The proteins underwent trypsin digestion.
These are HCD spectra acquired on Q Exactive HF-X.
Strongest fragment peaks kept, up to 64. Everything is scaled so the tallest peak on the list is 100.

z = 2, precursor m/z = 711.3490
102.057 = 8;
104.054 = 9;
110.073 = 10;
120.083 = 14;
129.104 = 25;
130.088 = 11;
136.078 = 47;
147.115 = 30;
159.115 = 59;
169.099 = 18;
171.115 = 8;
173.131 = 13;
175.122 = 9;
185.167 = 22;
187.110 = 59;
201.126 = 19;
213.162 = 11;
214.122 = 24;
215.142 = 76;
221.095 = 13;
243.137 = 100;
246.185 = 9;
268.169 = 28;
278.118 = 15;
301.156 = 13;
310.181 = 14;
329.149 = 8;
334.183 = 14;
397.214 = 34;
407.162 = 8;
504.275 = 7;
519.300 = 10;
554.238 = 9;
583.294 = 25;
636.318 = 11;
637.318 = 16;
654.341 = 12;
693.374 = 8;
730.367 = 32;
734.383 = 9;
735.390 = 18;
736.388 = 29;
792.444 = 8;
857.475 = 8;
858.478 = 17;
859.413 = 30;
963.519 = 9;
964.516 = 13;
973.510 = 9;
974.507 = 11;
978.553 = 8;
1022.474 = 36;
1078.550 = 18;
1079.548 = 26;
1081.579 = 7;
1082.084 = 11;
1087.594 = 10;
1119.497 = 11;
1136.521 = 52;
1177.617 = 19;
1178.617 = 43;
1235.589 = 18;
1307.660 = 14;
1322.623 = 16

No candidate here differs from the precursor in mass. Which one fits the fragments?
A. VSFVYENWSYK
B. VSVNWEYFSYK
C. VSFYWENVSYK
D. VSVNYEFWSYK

The peptide is VSVNYEFWSYK (D). Matching the b and y ions to the spectrum gives 8 for A, 8 for B, 7 for C and 11 for D.

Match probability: 99%
Marked peaks:
m/z 102.057: imm E
m/z 120.083: imm F
m/z 129.104: y1-H2O
m/z 130.088: y1-NH3
m/z 136.078: imm Y
m/z 147.115: y1
m/z 159.115: a2
m/z 169.099: b2-H2O
m/z 187.110: b2
m/z 214.122: internal-VN
m/z 268.169: b3-H2O
m/z 278.118: internal-NY
m/z 301.156: internal-SVN
m/z 310.181: y2
m/z 397.214: y3
m/z 407.162: internal-NYE
m/z 583.294: y4
m/z 730.367: y5
m/z 859.413: y6
m/z 1022.474: y7
m/z 1119.497: y8-NH3
m/z 1136.521: y8
m/z 1235.589: y9
m/z 1322.623: y10